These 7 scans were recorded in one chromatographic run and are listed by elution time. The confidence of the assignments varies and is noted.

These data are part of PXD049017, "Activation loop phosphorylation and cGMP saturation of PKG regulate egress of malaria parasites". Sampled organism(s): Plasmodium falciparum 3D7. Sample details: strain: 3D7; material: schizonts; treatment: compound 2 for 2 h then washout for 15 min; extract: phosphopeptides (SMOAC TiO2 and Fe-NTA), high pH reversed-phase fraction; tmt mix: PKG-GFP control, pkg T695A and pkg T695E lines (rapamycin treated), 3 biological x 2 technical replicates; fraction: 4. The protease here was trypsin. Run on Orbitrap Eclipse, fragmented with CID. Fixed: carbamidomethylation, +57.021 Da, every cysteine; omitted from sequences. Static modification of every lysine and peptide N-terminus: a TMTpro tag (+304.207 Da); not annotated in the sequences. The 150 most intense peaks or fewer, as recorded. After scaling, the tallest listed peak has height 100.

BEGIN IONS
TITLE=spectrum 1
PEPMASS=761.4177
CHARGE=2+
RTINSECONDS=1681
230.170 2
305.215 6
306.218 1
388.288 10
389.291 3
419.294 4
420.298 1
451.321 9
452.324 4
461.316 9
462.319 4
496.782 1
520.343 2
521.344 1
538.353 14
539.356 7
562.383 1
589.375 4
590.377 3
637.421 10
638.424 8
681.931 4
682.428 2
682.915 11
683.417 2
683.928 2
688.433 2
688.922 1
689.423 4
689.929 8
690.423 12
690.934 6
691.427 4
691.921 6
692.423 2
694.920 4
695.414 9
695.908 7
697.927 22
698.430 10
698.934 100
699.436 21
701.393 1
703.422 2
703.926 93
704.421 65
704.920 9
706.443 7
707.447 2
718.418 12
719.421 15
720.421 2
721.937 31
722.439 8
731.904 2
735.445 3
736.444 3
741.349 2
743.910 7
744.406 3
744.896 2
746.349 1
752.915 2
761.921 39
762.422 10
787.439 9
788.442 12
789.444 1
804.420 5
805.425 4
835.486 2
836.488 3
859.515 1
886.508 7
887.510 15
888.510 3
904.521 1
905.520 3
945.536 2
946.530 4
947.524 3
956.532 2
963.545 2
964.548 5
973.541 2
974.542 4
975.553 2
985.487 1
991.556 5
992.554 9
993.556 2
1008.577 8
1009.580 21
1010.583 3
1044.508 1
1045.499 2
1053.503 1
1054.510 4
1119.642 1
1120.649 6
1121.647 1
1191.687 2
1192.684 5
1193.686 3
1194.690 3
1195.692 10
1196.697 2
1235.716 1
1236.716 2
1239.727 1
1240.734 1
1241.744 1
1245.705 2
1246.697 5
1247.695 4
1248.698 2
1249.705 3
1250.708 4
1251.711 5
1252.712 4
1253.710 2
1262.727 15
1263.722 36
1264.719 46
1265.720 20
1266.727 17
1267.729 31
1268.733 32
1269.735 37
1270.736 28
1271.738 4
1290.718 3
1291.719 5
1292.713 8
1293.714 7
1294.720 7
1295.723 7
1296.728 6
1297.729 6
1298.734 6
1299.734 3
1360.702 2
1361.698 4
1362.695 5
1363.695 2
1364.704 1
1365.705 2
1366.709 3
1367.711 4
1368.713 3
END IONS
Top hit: RQES[Phospho]VSK (90%)
Assigned peaks:
* 451.321 = y1
* 538.353 = y2
* 637.421 = y3
* 804.420 = y4
* 461.316 = b1
* 589.375 = b2
* 718.418 = b3
* 520.343 = y2-H2O
* 706.443 = y4-H3PO4
* 835.486 = y5-H3PO4
* 963.545 = y6-H3PO4
* 701.393 = b3-NH3
* 787.439 = b4-H3PO4
* 886.508 = b5-H3PO4
* 973.541 = b6-H3PO4
* 1053.503 = b6-H2O
* 690.423 = a3
* 305.215 = cleaved tag
* 306.218 = cleaved tag isotope
* 452.324 = y1 isotope
* 462.319 = b1 isotope
* 521.344 = y2-H2O isotope
* 539.356 = y2 isotope
* 590.377 = b2 isotope
* 638.424 = y3 isotope
* 691.427 = a3 isotope
* 707.447 = y4-H3PO4 isotope
* 805.425 = y4 isotope

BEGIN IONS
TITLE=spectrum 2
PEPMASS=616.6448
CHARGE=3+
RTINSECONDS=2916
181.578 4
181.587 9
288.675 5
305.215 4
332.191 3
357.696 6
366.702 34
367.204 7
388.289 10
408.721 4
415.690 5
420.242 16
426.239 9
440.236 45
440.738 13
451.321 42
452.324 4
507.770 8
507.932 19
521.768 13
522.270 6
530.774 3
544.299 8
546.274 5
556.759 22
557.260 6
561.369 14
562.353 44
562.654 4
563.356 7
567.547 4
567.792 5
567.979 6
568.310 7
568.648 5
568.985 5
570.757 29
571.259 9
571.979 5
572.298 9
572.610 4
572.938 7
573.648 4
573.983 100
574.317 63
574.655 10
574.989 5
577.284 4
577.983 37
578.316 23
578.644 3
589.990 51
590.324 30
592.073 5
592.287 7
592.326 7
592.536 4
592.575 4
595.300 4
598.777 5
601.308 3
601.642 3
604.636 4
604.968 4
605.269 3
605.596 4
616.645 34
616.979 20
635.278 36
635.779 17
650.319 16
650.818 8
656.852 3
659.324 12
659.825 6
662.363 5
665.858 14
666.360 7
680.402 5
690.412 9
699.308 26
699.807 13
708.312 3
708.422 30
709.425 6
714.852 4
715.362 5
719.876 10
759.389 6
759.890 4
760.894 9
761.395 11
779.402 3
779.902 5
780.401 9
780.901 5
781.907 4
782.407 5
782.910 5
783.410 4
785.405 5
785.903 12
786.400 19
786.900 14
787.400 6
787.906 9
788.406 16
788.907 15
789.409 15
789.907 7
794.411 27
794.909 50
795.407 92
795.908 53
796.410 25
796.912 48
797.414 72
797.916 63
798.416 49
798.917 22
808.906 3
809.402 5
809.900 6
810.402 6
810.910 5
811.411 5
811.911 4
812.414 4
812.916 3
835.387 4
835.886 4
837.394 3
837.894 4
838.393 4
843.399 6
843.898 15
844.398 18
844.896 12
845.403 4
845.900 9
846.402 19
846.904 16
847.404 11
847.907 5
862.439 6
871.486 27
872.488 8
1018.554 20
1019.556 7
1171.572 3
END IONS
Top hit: DRSS[Phospho]FYEQK (95%)
Assigned peaks:
* 451.321 = y1
* 708.422 = y3
* 871.486 = y4
* 1018.554 = y5
* 714.852 = y8++
* 420.242 = b1
* 288.675 = b2++
* 332.191 = b3++
* 415.690 = b4++
* 570.757 = b6++
* 635.278 = b7++
* 699.308 = b8++
* 561.369 = y2-H2O
* 562.353 = y2-NH3
* 690.412 = y3-H2O
* 665.858 = y8-H3PO4++
* 366.702 = b4-H3PO4++
* 440.236 = b5-H3PO4++
* 521.768 = b6-H3PO4++
* 1171.572 = b7-H3PO4
* 650.319 = b8-H3PO4++
* 616.645 = precursor+++
* 305.215 = cleaved tag
* 367.204 = b4-H3PO4++ isotope
* 440.738 = b5-H3PO4++ isotope
* 452.324 = y1 isotope
* 522.270 = b6-H3PO4++ isotope
* 563.356 = y2-NH3 isotope
* 571.259 = b6++ isotope
* 616.979 = precursor+++ isotope
* 635.779 = b7++ isotope
* 650.818 = b8-H3PO4++ isotope
* 666.360 = y8-H3PO4++ isotope
* 699.807 = b8++ isotope
* 709.425 = y3 isotope
* 872.488 = y4 isotope
* 1019.556 = y5 isotope

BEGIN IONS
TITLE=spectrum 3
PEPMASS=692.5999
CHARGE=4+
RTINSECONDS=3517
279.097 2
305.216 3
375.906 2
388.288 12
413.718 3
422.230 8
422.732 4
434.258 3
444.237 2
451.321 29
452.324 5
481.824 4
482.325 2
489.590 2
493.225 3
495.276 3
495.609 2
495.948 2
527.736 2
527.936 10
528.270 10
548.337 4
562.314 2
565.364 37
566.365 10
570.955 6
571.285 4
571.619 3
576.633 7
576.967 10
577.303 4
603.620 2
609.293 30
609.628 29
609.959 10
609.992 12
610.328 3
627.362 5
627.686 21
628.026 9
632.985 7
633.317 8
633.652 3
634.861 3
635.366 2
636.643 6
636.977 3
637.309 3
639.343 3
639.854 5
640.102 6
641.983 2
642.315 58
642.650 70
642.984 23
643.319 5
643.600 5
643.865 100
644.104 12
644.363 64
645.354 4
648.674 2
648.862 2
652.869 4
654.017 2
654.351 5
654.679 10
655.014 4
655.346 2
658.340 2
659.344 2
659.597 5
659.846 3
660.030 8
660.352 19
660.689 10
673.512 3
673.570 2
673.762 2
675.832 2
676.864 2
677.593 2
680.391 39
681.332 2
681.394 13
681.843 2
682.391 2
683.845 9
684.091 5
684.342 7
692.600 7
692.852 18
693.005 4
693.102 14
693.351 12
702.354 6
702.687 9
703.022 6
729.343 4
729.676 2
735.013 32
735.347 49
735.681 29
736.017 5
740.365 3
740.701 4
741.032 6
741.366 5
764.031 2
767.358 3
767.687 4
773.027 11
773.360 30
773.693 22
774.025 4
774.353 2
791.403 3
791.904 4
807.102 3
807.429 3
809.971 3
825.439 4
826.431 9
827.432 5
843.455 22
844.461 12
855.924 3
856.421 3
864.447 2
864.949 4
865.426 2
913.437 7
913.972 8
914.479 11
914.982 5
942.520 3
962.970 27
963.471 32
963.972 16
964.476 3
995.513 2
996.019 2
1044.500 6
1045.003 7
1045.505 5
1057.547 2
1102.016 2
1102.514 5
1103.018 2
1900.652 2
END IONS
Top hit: RKS[Phospho]YENDEDVYDNK (98%)
Assigned peaks:
* 451.321 = y1
* 565.364 = y2
* 680.391 = y3
* 843.455 = y4
* 422.230 = y4++
* 942.520 = y5
* 1057.547 = y6
* 676.864 = b5++
* 489.590 = b6+++
* 791.403 = b7++
* 527.936 = b7+++
* 855.924 = b8++
* 570.955 = b8+++
* 913.437 = b9++
* 609.293 = b9+++
* 962.970 = b10++
* 642.315 = b10+++
* 1044.500 = b11++
* 1102.016 = b12++
* 735.013 = b12+++
* 773.027 = b13+++
* 548.337 = y2-NH3
* 825.439 = y4-H2O
* 826.431 = y4-NH3
* 413.718 = y4-NH3++
* 481.824 = b3-H3PO4++
* 864.447 = b9-H3PO4++
* 995.513 = b11-H3PO4++
* 692.600 = precursor++++
* 279.097 = int YD
* 305.216 = cleaved tag
* 422.732 = y4++ isotope
* 452.324 = y1 isotope
* 482.325 = b3-H3PO4++ isotope
* 528.270 = b7+++ isotope
* 566.365 = y2 isotope
* 571.285 = b8+++ isotope
* 571.619 = b8+++ 2nd isotope
* 609.628 = b9+++ isotope
* 609.959 = b9+++ 2nd isotope
* 642.650 = b10+++ isotope
* 642.984 = b10+++ 2nd isotope
* 643.319 = b10+++ 3rd isotope
* 681.394 = y3 isotope
* 682.391 = y3 2nd isotope
* 692.852 = precursor++++ isotope
* 693.102 = precursor++++ 2nd isotope
* 693.351 = precursor++++ 3rd isotope
* 735.347 = b12+++ isotope
* 735.681 = b12+++ 2nd isotope
* 736.017 = b12+++ 3rd isotope
* 773.360 = b13+++ isotope
* 773.693 = b13+++ 2nd isotope
* 774.025 = b13+++ 3rd isotope
* 791.904 = b7++ isotope
* 827.432 = y4-NH3 isotope
* 844.461 = y4 isotope
* 856.421 = b8++ isotope
* 864.949 = b9-H3PO4++ isotope
* 963.471 = b10++ isotope
* 963.972 = b10++ 2nd isotope
* 964.476 = b10++ 3rd isotope
* 996.019 = b11-H3PO4++ isotope
* 1045.003 = b11++ isotope
* 1045.505 = b11++ 2nd isotope
* 1102.514 = b12++ isotope
* 1103.018 = b12++ 2nd isotope

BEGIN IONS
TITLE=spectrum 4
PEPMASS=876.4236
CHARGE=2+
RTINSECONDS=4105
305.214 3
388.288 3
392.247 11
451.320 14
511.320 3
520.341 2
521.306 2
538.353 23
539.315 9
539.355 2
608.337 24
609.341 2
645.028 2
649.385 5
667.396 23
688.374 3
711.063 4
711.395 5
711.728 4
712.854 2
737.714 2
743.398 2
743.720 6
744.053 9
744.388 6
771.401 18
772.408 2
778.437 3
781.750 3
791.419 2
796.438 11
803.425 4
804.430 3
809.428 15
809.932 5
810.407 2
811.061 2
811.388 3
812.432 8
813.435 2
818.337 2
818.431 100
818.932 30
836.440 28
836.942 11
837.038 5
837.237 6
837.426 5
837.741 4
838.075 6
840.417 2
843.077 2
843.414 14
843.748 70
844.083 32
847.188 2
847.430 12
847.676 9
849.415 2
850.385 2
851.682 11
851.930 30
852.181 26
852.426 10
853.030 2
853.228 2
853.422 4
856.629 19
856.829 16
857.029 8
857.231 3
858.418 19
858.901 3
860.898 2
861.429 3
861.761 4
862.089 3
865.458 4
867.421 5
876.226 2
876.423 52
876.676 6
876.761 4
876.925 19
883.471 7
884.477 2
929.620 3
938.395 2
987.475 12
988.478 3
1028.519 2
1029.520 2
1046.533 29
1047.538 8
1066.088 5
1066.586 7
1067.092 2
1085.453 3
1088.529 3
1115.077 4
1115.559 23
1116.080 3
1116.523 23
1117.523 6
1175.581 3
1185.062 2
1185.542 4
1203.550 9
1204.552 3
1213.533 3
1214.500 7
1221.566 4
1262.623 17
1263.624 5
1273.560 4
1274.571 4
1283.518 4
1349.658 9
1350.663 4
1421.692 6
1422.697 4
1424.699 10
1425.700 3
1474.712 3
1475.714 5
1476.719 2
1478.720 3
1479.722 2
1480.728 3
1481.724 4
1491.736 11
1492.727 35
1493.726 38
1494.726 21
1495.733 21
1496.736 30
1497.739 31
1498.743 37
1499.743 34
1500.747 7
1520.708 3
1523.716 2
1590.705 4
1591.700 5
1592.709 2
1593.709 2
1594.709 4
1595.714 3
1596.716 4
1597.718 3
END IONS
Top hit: SFS[Phospho]YSEESK (99%)
Assigned peaks:
* 451.320 = y1
* 538.353 = y2
* 667.396 = y3
* 796.438 = y4
* 883.471 = y5
* 1046.533 = y6
* 1213.533 = y7
* 392.247 = b1
* 539.315 = b2
* 1085.453 = b6
* 1214.500 = b7
* 520.341 = y2-H2O
* 649.385 = y3-H2O
* 865.458 = y5-H2O
* 1028.519 = y6-H2O
* 1115.559 = y7-H3PO4
* 1262.623 = y8-H3PO4
* 521.306 = b2-H2O
* 608.337 = b3-H3PO4
* 771.401 = b4-H3PO4
* 938.395 = b5-H2O
* 987.475 = b6-H3PO4
* 1116.523 = b7-H3PO4
* 1203.550 = b8-H3PO4
* 1283.518 = b8-H2O
* 511.320 = a2
* 867.421 = precursor-H2O++
* 876.423 = precursor++
* 305.214 = cleaved tag
* 539.355 = y2 isotope
* 609.341 = b3-H3PO4 isotope
* 772.408 = b4-H3PO4 isotope
* 876.925 = precursor++ isotope
* 884.477 = y5 isotope
* 988.478 = b6-H3PO4 isotope
* 1029.520 = y6-H2O isotope
* 1047.538 = y6 isotope
* 1117.523 = b7-H3PO4 isotope
* 1204.552 = b8-H3PO4 isotope
* 1263.624 = y8-H3PO4 isotope

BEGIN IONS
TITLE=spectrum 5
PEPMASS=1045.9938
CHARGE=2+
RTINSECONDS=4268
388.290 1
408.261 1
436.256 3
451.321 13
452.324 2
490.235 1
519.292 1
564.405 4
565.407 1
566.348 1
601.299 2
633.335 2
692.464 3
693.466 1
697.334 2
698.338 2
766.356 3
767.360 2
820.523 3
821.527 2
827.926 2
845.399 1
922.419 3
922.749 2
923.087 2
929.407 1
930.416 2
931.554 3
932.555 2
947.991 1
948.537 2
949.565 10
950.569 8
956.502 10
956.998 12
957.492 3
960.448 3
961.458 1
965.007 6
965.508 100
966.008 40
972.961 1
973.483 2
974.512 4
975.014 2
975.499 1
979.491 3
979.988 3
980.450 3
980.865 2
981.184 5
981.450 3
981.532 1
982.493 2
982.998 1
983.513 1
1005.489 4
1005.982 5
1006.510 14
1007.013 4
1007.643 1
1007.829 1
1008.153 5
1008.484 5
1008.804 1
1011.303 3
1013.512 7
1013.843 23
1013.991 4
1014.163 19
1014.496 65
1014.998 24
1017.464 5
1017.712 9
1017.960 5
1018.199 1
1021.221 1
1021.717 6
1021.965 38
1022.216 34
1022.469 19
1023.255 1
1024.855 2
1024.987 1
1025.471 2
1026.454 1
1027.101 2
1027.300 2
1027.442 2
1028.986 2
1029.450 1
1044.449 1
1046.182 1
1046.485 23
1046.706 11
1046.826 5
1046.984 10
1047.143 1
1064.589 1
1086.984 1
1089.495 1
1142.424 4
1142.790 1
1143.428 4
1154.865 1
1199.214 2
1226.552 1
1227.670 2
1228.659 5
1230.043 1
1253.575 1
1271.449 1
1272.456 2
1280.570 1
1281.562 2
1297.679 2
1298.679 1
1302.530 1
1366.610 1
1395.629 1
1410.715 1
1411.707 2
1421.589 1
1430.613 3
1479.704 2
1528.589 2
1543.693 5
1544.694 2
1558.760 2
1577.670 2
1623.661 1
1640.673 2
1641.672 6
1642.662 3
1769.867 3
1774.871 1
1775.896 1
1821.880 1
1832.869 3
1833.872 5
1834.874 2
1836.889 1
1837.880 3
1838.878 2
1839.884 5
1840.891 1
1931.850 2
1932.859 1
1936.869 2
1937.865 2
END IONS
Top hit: MM[Oxidation]NS[Phospho]YDEQQLK (60%); alternatively M[Oxidation]MNS[Phospho]YDEQQLK (25%); alternatively MM[Oxidation]NSY[Phospho]DEQQLK (5%)
Localization is not certain.
Assigned peaks (best match):
* 451.321 = y1
* 564.405 = y2
* 692.464 = y3
* 820.523 = y4
* 949.565 = y5
* 1064.589 = y6
* 436.256 = b1
* 697.334 = b3
* 1142.424 = b6
* 1640.673 = b10
* 931.554 = y5-H2O
* 1410.715 = y9-H3PO4
* 519.292 = b2-CH4SO
* 633.335 = b3-CH4SO
* 766.356 = b4-H3PO4
* 408.261 = a1
* 1013.991 = precursor-CH4SO++
* 452.324 = y1 isotope
* 565.407 = y2 isotope
* 693.466 = y3 isotope
* 698.338 = b3 isotope
* 767.360 = b4-H3PO4 isotope
* 821.527 = y4 isotope
* 932.555 = y5-H2O isotope
* 950.569 = y5 isotope
* 1143.428 = b6 isotope
* 1411.707 = y9-H3PO4 isotope

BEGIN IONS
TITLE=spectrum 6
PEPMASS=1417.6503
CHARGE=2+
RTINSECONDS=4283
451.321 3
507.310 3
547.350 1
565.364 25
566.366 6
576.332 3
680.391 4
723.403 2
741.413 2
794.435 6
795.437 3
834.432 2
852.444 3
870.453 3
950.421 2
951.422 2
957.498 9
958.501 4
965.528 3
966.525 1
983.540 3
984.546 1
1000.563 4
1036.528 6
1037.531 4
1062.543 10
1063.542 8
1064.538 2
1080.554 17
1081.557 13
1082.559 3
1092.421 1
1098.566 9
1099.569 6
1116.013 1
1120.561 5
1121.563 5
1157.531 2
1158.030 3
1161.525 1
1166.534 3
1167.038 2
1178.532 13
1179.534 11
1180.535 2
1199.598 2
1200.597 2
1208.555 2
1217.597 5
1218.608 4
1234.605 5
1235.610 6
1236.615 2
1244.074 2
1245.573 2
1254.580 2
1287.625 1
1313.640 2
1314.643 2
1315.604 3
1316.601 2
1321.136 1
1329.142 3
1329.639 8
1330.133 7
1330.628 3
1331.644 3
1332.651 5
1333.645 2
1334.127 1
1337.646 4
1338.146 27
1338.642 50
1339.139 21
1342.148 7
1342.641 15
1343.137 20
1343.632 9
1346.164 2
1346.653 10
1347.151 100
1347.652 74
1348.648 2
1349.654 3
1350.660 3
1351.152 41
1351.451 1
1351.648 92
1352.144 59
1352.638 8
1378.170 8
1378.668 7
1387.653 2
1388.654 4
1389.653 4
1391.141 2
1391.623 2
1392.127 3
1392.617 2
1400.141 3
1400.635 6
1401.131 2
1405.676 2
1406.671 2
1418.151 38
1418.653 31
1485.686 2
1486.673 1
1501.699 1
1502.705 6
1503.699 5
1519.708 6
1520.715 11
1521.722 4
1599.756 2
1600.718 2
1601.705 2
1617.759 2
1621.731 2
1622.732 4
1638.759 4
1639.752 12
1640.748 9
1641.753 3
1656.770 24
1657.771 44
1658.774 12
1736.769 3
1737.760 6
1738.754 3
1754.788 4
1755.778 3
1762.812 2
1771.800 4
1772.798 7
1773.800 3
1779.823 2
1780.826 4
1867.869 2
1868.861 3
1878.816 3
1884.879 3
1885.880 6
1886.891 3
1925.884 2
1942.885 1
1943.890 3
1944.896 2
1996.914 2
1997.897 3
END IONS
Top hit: TTS[Phospho]FELDHNGNNYYNDNK (90%); alternatively T[Phospho]TSFELDHNGNNYYNDNK (5%)
Localization is not certain.
Assigned peaks (best match):
* 451.321 = y1
* 565.364 = y2
* 680.391 = y3
* 794.435 = y4
* 957.498 = y5
* 1120.561 = y6
* 1234.605 = y7
* 1405.676 = y9
* 1519.708 = y10
* 1656.770 = y11
* 1771.800 = y12
* 1884.879 = y13
* 507.310 = b2
* 950.421 = b5
* 1178.532 = b7
* 547.350 = y2-H2O
* 1387.653 = y9-H2O
* 1501.699 = y10-H2O
* 1638.759 = y11-H2O
* 1639.752 = y11-NH3
* 1867.869 = y13-NH3
* 1996.914 = y14-NH3
* 576.332 = b3-H3PO4
* 723.403 = b4-H3PO4
* 852.444 = b5-H3PO4
* 965.528 = b6-H3PO4
* 1080.554 = b7-H3PO4
* 1779.823 = b13-H3PO4
* 1942.885 = b14-H3PO4
* 566.366 = y2 isotope
* 795.437 = y4 isotope
* 951.422 = b5 isotope
* 958.501 = y5 isotope
* 966.525 = b6-H3PO4 isotope
* 1081.557 = b7-H3PO4 isotope
* 1082.559 = b7-H3PO4 2nd isotope
* 1121.563 = y6 isotope
* 1179.534 = b7 isotope
* 1180.535 = b7 2nd isotope
* 1235.610 = y7 isotope
* 1236.615 = y7 2nd isotope
* 1388.654 = y9-H2O isotope
* 1389.653 = y9-H2O 2nd isotope
* 1406.671 = y9 isotope
* 1520.715 = y10 isotope
* 1521.722 = y10 2nd isotope
* 1640.748 = y11-NH3 isotope
* 1641.753 = y11-NH3 2nd isotope
* 1657.771 = y11 isotope
* 1658.774 = y11 2nd isotope
* 1772.798 = y12 isotope
* 1773.800 = y12 2nd isotope
* 1868.861 = y13-NH3 isotope
* 1885.880 = y13 isotope
* 1886.891 = y13 2nd isotope
* 1943.890 = b14-H3PO4 isotope
* 1944.896 = b14-H3PO4 2nd isotope

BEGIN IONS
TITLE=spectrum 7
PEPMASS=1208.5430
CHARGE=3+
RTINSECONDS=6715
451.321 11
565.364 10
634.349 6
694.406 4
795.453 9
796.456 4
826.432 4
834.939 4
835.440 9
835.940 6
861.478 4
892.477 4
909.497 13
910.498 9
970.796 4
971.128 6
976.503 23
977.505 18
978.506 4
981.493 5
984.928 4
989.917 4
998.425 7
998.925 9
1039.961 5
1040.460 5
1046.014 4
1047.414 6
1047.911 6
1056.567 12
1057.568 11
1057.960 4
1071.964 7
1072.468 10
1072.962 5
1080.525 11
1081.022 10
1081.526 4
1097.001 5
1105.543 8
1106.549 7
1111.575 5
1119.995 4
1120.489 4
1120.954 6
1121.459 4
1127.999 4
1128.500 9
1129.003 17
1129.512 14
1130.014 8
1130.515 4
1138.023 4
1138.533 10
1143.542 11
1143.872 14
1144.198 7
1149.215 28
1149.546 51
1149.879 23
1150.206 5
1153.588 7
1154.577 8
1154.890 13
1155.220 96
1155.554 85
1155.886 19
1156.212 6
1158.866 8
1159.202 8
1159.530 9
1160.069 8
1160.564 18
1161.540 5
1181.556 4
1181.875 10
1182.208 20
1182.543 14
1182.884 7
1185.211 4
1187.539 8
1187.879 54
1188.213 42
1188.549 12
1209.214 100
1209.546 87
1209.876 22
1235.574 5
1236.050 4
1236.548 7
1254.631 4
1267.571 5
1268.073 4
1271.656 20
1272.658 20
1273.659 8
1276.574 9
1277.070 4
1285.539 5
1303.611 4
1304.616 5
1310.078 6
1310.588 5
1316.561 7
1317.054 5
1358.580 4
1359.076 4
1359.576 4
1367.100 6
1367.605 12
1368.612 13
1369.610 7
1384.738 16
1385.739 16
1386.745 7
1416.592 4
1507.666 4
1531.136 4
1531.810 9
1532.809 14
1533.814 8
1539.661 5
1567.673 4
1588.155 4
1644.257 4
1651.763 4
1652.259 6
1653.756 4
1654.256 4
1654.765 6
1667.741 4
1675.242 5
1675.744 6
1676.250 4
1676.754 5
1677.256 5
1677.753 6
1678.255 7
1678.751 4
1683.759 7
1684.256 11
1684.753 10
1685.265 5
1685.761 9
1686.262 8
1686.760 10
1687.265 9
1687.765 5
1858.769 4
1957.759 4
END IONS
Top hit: NTNLNDEM[Oxidation]DS[Phospho]EYEHFLTNFNTENK (95%)
Assigned peaks:
* 451.321 = y1
* 565.364 = y2
* 694.406 = y3
* 795.453 = y4
* 909.497 = y5
* 1056.567 = y6
* 1271.656 = y8
* 1384.738 = y9
* 1531.810 = y10
* 834.939 = y11++
* 1129.003 = y15++
* 634.349 = b3
* 861.478 = b5
* 976.503 = b6
* 1105.543 = b7
* 1367.605 = b9
* 892.477 = y5-NH3
* 1153.588 = y7-NH3
* 1254.631 = y8-NH3
* 826.432 = y11-NH3++
* 1303.611 = b9-CH4SO
* 1127.999 = b16-H3PO4++
* 796.456 = y4 isotope
* 835.440 = y11++ isotope
* 835.940 = y11++ 2nd isotope
* 910.498 = y5 isotope
* 977.505 = b6 isotope
* 978.506 = b6 2nd isotope
* 1057.568 = y6 isotope
* 1106.549 = b7 isotope
* 1128.500 = b16-H3PO4++ isotope
* 1129.512 = y15++ isotope
* 1130.014 = y15++ 2nd isotope
* 1130.515 = y15++ 3rd isotope
* 1272.658 = y8 isotope
* 1273.659 = y8 2nd isotope
* 1304.616 = b9-CH4SO isotope
* 1368.612 = b9 isotope
* 1369.610 = b9 2nd isotope
* 1385.739 = y9 isotope
* 1386.745 = y9 2nd isotope
* 1532.809 = y10 isotope
* 1533.814 = y10 2nd isotope